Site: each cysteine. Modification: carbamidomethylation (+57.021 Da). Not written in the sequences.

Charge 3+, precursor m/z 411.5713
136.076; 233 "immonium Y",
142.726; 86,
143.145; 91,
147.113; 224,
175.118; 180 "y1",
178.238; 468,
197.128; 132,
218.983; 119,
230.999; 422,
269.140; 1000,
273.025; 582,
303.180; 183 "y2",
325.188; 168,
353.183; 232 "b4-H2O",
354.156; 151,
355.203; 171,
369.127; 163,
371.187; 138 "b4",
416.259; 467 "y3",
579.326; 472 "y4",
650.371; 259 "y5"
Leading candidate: ELGAVLAYLQR
Estimated probability: 99%
Formula: C56H93N15O16 | Bond coverage: 6 of 10 | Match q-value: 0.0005 | Precursor neutral mass: 1231.692 Da | Order not shown by the fragments: E1-A4, V5-L6

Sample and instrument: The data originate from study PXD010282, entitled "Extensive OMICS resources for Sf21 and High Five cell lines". Species in the dataset: Spodoptera frugiperda and Trichoplusia ni. The sample: strain: High Five; material: cells; extract: tryptic peptides, high pH reversed-phase prefractionated; method: MaxQuant Andromeda peak list, HCD FTMS. Proteolytic enzyme: trypsin. Processing: isotope clusters collapsed and converted to charge 1; other peaks left as measured.